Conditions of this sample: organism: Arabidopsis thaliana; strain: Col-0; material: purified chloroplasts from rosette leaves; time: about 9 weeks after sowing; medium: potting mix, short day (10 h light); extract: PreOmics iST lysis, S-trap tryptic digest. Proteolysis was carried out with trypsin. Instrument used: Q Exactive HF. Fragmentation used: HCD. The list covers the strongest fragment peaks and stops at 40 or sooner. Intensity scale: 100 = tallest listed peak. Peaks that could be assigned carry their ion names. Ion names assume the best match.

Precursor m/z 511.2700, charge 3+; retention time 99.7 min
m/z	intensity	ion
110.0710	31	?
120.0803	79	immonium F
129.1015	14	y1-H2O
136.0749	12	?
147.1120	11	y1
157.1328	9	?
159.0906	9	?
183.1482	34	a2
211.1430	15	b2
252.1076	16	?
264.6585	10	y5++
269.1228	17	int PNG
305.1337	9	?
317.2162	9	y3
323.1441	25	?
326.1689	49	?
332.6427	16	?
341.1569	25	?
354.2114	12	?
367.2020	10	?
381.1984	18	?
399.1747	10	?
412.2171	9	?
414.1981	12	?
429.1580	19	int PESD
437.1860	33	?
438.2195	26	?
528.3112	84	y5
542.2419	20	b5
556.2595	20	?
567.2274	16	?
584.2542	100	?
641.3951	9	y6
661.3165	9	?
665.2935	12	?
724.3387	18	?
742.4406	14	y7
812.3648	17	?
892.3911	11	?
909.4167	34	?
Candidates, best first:
#1 LPESDFTTLPNGLK (99%)
Mass error: -3.1 ppm; Matched intensity: 37%; Bonds covered: 7 of 13; Residues the ladder does not order: L1-P2, E3-D5, F6-T7, P10-N11, G12-L13